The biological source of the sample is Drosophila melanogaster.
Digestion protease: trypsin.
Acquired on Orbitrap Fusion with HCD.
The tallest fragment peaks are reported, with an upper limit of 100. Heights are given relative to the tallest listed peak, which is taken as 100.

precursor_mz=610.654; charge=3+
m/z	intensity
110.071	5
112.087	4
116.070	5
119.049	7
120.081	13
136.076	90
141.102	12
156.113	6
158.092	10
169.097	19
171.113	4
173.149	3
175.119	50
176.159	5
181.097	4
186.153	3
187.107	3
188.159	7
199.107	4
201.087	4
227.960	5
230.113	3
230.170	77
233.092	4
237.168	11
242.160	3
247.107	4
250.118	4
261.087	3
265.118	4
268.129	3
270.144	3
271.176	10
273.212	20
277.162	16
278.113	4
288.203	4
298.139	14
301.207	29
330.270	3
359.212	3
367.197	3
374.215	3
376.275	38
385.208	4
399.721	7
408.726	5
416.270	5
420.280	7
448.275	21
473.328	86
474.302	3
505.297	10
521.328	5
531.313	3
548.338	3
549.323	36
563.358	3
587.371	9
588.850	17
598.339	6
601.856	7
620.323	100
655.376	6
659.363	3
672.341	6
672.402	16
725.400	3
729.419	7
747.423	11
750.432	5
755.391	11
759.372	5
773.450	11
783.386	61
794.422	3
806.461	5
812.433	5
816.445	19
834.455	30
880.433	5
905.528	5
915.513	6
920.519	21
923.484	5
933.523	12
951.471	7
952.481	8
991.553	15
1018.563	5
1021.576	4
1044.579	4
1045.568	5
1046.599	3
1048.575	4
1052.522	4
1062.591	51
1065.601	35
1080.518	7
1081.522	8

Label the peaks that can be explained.
y1 = 376.275, y2 = 473.328, y2++ = 237.168, y3 = 587.371, y4 = 750.432, b1 = 301.207, b2 = 448.275, b3 = 505.297, b4 = 620.323, b5 = 783.386, b6 = 880.433, b7 = 951.471, b8 = 1080.518, a1 = 273.212, a2 = 420.280, a5 = 755.391, a7 = 923.484, a8 = 1052.522, internal PA-CO = 141.102, internal PA = 169.097, internal AE = 201.087, internal YN-CO = 250.118, internal YN = 278.113, internal PAE = 298.139, imm. F = 120.081, imm. Y = 136.076, tag ion = 230.170, b7 M+1 = 952.481, b8 M+1 = 1081.522

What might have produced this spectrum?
{"(+229.16)-AFGDYPAEYNPK(+229.16)": "almost certain"}

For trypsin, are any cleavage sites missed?
None were missed.